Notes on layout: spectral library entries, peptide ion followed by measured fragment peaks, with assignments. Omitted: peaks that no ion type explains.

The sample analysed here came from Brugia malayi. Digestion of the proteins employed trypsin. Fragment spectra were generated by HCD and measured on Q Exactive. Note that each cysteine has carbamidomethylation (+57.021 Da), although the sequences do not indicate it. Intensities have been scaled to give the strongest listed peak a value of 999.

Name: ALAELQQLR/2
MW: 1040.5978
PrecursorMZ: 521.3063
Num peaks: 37
101.071 67 immonium Q
102.055 64 immonium E
112.087 10 immonium R-NH3
157.133 999 a2
158.092 97 y1-NH3
173.092 144 int. AE-CO
175.118 231 y1
185.128 577 b2
201.086 230 int. AE
214.154 13 int. LQ-CO
215.138 16 int. EL-CO
225.123 51 int. EL-H2O
242.149 122 int. LQ
243.134 12 int. EL
256.165 116 b3
257.124 34 int. QQ
271.176 36 y2-NH3
288.201 74 y2
314.170 81 int. LAE
329.205 33 y5 2+
357.212 12 a4
370.207 48 int. LQQ
385.206 58 b4
399.233 33 y3-NH3
416.261 107 y3
429.244 73 y7 2+
485.784 11 y8 2+
498.290 28 b5
526.307 14 y4-H2O
527.291 59 y4-NH3
544.319 271 y4
640.374 12 y5-NH3
657.402 394 y5
768.432 32 y6-H2O
786.445 286 y6
840.453 30 y7-NH3
857.481 664 y7
Estimated confidence: very high

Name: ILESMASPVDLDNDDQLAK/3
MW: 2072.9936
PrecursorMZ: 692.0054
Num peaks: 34
101.071 83 immonium Q
102.055 23 immonium E
104.053 84 immonium M
129.102 131 y1-H2O
130.086 46 y1-NH3
147.112 185 y1
199.180 423 a2
201.123 999 y2-NH3
218.150 145 y2
227.175 211 b2
272.106 25 int. SMA-H2O
284.160 23 int. SPV
290.116 32 int. SMA
312.154 307 int. PVD
330.164 32 int. LES
331.233 97 y3
345.104 42 int. DND
356.218 32 b3
399.186 31 int. SPVD
419.158 26 int. ESMA
425.237 33 b4-H2O
442.263 33 y4-NH3
574.320 30 y5
671.827 96 y12 2+
689.345 35 y6
714.346 82 b7-H2O
732.358 28 b7
786.357 30 y7-NH3
803.385 142 y7
901.390 24 y8-NH3
918.414 223 y8
1031.489 43 y9
1043.513 63 b10
1146.526 160 y10
Estimated confidence: very high

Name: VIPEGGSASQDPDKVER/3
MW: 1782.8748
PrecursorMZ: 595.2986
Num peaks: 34
101.071 96 immonium Q
102.055 67 immonium E
112.086 48 immonium R-NH3
158.091 64 y1-NH3
175.118 369 y1
184.071 68 int. GGS-H2O
185.164 440 a2
198.086 81 int. GSA-H2O
202.081 39 int. GGS
213.158 115 b2
216.096 45 int. GSA
244.092 42 int. EGG
273.117 51 int. GGSA
284.123 60 int. PEG
304.160 63 y2
313.112 50 int. SQD-H2O
331.123 34 int. SQD
341.144 48 int. QDP
341.179 62 int. PDK
372.204 88 y6 2+
403.227 77 y3
440.248 32 int. PDKV
524.578 999 y15 3+
531.321 239 y4
537.261 267 y9 2+
644.804 49 y12 2+
646.346 54 y5
673.317 233 y13 2+
737.836 124 y14 2+
743.400 427 y6
786.363 393 y15 2+
858.425 68 y7
1073.509 56 y9
1345.622 33 y13
Estimated confidence: very high

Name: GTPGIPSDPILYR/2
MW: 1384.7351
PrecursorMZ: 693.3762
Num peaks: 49
112.087 27 immonium R-NH3
127.086 138 int. PG-CO
131.081 40 a2
136.075 97 immonium Y
141.065 14 b2-H2O
143.117 65 int. GI-CO
155.081 792 int. PG
157.097 32 int. PS-CO
158.092 50 y1-NH3
159.076 29 b2
167.081 17 int. PS-H2O
171.112 37 int. GI
175.118 159 y1
183.149 182 int. IP-CO
185.091 23 int. PS
211.143 167 int. IP
213.086 32 int. DP
238.118 38 b3-H2O
249.159 54 int. LY-CO
268.165 188 int. PGI
277.153 24 int. LY
282.107 43 int. PSD-H2O
295.139 60 b4-H2O
300.118 114 int. PSD
313.149 115 b4
321.155 63 y2-NH3
324.227 64 int. PIL
338.181 38 y2
397.171 36 int. PSDP
398.238 75 a5
408.223 207 b5-H2O
413.201 15 int. IPSD
426.233 135 b5
434.238 45 y3-NH3
451.265 31 y3
480.759 79 y8 2+
510.254 25 int. PSDPI
537.302 13 y9 2+
567.275 19 int. PGIPSD
614.338 235 y11 2+
644.375 30 y5-NH3
661.401 802 y5
684.366 31 prec-H2O 2+
776.429 23 y6
863.459 38 y7
943.492 15 y8-NH3
960.512 999 y8
1073.596 14 y9
1130.615 29 y10
Estimated confidence: very high